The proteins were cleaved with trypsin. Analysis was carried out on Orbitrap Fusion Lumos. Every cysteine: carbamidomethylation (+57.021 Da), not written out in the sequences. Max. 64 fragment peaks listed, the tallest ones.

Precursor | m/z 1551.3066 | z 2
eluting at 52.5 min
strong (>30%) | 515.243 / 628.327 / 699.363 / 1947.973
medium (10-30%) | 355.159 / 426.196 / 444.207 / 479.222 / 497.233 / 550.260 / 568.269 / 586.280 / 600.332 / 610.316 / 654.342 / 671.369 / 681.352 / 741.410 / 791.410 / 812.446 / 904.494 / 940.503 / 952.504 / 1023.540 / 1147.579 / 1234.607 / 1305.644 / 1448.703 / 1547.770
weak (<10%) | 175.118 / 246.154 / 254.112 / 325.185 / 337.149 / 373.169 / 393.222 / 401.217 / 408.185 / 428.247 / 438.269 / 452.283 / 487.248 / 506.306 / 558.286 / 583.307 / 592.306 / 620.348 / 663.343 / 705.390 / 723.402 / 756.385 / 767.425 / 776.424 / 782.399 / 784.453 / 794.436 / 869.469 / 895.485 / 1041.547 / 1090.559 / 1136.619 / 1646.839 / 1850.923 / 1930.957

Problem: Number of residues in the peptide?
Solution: Its length is 31 residues.

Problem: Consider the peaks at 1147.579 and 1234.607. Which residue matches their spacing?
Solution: Peak-to-peak difference 87.028; matches serine (S), residue mass 87.032.

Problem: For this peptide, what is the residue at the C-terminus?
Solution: Arginine [R].

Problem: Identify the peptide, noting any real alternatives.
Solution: APSSTAALLQTIPGFVVE(+14.02)ASGGEIGNNLFAR
Probability correct: 90%
Next best: none

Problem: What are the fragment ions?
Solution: 175.118 -> y1+; 246.154 -> y2+; 373.169 -> internal PSST; 393.222 -> y3+; 401.217 -> internal PGFV; 426.196 -> b5-H2O+; 444.207 -> b5+; 487.248 -> a6+; 497.233 -> b6-H2O+; 506.306 -> y4+; 515.243 -> b6+; 558.286 -> a7+; 568.269 -> b7-H2O+; 586.280 -> b7+; 620.348 -> y5+; 671.369 -> a8+; 681.352 -> b8-H2O+; 699.363 -> b8+; 784.453 -> a9+; 791.410 -> y7+; 794.436 -> b9-H2O+; 812.446 -> b9+; 904.494 -> y8+; 940.503 -> b10+; 1023.540 -> b11-H2O+; 1041.547 -> b11+; 1090.559 -> y10+; 1136.619 -> b12-H2O+; 1147.579 -> y11+; 1234.607 -> y12+; 1305.644 -> y13+; 1448.703 -> y14+; 1547.770 -> y15+; 1646.839 -> y16+; 1850.923 -> y18+; 1930.957 -> y19-NH3+; 1947.973 -> y19+

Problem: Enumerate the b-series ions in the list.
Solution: b5, b6, b7, b8, b9, b10 and b11.